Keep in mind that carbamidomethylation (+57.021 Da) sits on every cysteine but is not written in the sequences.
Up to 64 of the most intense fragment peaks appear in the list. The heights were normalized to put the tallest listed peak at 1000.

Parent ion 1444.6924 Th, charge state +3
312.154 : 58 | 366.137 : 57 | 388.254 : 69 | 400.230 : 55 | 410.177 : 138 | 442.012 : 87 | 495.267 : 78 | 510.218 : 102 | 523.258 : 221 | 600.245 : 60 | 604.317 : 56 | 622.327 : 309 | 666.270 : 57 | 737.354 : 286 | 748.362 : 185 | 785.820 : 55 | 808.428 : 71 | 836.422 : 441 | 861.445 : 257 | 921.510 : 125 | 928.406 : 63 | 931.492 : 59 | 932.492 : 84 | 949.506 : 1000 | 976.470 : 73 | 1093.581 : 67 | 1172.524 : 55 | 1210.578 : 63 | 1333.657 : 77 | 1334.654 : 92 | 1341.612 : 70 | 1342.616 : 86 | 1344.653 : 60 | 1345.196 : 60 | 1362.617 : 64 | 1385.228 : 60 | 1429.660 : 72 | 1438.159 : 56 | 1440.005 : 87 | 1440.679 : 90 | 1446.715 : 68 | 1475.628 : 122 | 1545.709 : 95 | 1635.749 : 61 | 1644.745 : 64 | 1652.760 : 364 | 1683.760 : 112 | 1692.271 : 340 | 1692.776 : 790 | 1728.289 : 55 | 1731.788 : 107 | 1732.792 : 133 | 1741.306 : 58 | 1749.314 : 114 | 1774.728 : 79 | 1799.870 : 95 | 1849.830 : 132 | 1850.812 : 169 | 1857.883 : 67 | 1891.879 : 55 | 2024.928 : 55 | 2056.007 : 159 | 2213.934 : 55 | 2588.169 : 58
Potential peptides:
1. HSNALVDVLPPEADSSIMMLTSDQKPDVMYADIGGMDIQK	0.90
Mods: none
Formula: C185H299N47O64S4
Monoisotopic mass: 4331.0470 Da
Error: +1.9 ppm
Matched intensity: 65%
Backbone bonds with an ion: 14 of 39
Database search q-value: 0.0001
From protein: 26S proteasome regulatory subunit 6B (PSMC4, A0A671Y2M8)
Taxon: Sparus aurata
Measured neutral mass: 4331.055 Da
Fragment matches:
- 312.154: internal PDV
- 388.254: y3
- 410.177: b4
- 495.267: a5
- 510.218: internal PPEAD
- 523.258: b5
- 604.317: b6-H2O
- 622.327: b6
- 737.354: b7
- 748.362: y7
- 808.428: a8
- 836.422: b8
- 861.445: y8
- 921.510: a9
- 931.492: b9-H2O
- 949.506: b9
- 976.470: y9
- 1210.578: y11
- 1341.612: y12
- 1342.616: y12 iso1
- 1438.159: b27-NH3++
- 1440.679: y13
- 1652.760: y15
- 1683.760: y31-NH3++
- 1692.271: y31++
- 1692.776: y31++ iso1
- 1891.879: y17-NH3

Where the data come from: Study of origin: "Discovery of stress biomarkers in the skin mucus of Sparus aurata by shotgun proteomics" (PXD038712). Sample organism: Sparus aurata. Conditions of this sample: material: skin mucus; treatment: hypoxia. The proteins were cleaved with trypsin. The mass spectrometer was Q Exactive.